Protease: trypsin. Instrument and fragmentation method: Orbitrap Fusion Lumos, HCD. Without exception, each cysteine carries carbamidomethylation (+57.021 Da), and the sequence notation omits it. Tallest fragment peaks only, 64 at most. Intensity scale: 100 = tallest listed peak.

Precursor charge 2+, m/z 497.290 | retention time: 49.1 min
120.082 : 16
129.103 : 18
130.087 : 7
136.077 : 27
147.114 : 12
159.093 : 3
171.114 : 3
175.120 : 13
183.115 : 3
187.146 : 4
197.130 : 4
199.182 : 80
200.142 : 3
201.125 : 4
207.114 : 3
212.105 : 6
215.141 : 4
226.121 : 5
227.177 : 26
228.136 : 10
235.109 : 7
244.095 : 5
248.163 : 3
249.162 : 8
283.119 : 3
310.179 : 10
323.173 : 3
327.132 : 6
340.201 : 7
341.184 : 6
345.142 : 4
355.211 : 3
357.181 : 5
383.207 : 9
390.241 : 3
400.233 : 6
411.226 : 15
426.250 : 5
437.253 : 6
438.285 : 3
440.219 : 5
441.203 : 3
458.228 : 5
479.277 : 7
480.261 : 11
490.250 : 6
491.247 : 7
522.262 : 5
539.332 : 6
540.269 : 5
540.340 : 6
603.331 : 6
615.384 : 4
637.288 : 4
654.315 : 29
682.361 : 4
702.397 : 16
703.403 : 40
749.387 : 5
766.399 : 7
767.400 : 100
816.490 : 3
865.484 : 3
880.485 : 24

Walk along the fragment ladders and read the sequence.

The precursor has m/z 497.290 and charge 2+, which gives a neutral mass of 992.565 Da.

y series (read from the C-terminus; start 19.018, water plus a proton):
y1 147.114: +128.096 = K
y2 310.179: +163.065 = Y
y3 411.226: +101.047 = T
y4 540.269: +129.043 = E
y5 654.315: +114.046 = N
y6 767.400: +113.085 = L/I
y7 880.485: +113.085 = L/I
Mass difference, last y ion to MH+: 113.09 = L/I

Record: peptide LLLNETYK, matched; mass 992.554 Da, calculated. Telling L from I takes more than these masses.

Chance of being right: 0.99
Fragment matches: y1+ (147.11) | y2+ (310.18) | y3+ (411.23) | y4+ (540.27) | y5+ (654.32) | y6+ (767.40) | y7+ (880.49) | b2+ (227.18) | y1-H2O+ (129.10) | y1-NH3+ (130.09) | y4-H2O+ (522.26) | y5-NH3+ (637.29) | y6-H2O+ (749.39) | a2+ (199.18) | internal LN-CO (200.14) | internal LN (228.14) | internal NE (244.10) | internal NET-H2O (327.13) | internal NET (345.14) | internal LNE (357.18) | internal LNET (458.23) | imm Y (136.08)